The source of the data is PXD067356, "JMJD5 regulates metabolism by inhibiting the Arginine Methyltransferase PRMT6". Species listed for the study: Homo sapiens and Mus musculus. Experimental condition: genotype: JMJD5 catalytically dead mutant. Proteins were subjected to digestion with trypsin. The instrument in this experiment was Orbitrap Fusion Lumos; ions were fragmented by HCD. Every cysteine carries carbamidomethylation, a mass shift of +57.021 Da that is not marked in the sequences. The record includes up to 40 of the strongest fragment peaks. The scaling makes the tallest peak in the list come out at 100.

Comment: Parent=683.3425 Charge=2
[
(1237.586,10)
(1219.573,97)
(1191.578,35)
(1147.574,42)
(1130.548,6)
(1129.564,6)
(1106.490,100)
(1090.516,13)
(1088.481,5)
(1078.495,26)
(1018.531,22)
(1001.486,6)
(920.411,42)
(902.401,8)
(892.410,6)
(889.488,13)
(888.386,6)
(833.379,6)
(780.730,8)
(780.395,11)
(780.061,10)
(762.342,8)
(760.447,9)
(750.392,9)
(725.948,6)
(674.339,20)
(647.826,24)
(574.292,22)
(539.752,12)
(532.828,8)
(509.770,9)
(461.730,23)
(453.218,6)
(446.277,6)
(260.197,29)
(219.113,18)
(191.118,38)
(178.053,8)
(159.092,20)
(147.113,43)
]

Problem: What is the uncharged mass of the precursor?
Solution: 1364.670 Da, i.e. (m/z − 1.00728) × 2.

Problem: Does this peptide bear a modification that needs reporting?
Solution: No reportable modification.

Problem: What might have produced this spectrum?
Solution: {"AFEEERASWLK": 0.99}

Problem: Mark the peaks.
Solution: y1 147.113; Imm-W 159.092; a2 191.118; b2 219.113; y2 260.197; y3 446.277; y8++ 509.770; y9++ 574.292; y10++ 647.826; p-H2O++ 674.339; y6 760.447; b6 762.342; b7 833.379; y7 889.488; a8 892.410; b8-H2O 902.401; b8 920.411; y8 1018.531; a9 1078.495; b9-H2O 1088.481; b9 1106.490; y9-H2O 1129.564; y9-NH3 1130.548; y9 1147.574; a10 1191.578; b10 1219.573

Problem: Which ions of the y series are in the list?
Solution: y1, y2, y3, y6, y7, y8, y9 and y10.

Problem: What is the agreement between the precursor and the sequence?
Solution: Theory gives m/z 683.3435; the error is then -1.5 ppm.